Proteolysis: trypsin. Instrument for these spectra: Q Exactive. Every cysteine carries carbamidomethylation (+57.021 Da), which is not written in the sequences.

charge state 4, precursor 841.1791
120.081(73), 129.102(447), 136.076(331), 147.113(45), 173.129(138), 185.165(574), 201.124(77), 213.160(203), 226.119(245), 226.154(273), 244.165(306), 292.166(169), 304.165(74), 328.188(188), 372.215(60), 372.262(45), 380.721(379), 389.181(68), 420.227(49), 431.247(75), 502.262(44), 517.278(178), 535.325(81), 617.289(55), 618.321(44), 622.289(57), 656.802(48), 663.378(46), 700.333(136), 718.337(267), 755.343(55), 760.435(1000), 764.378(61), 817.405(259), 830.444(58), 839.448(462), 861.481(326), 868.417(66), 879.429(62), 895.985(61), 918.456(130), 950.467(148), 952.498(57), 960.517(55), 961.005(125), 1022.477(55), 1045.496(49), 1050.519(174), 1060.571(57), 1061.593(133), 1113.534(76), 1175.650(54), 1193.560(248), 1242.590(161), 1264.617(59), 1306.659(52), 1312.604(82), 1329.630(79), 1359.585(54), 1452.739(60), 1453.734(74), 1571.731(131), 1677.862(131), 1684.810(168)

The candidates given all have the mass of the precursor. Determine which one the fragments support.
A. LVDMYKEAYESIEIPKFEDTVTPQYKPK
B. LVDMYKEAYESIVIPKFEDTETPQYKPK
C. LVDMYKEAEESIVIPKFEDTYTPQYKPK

Option A: LVDMYKEAYESIEIPKFEDTVTPQYKPK. Matched b and y fragment ions: 27 for A, 20 for B and 16 for C.

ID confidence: 0.99
Annotation:
120.081: imm F
129.102: y1-H2O
136.076: imm Y
147.113: y1
173.129: int. SI-CO
185.165: a2
201.124: int. SI
213.160: b2
226.119: int. PQ
226.154: y2-H2O
244.165: y2
292.166: int. YK
328.188: b3
372.215: y6-NH3++
372.262: y3
380.721: y6++
389.181: int. PQY
420.227: int. QYK
431.247: y7++
517.278: int. PQYK
535.325: y4
617.289: int. PKFED
622.289: b5
656.802: b11-NH3++
663.378: y5
718.337: int. PKFEDT
760.435: y6
830.444: y14-H2O++
839.448: y14++
861.481: y7
879.429: b7
895.985: y15++
950.467: b8
960.517: y16++
1050.519: y26+++
1060.571: y18++
1061.593: y9
1113.534: b9
1242.590: b10
1306.659: y22++
1452.739: y12
1453.734: y12 iso1
1571.731: b13
1677.862: y14
1684.810: b14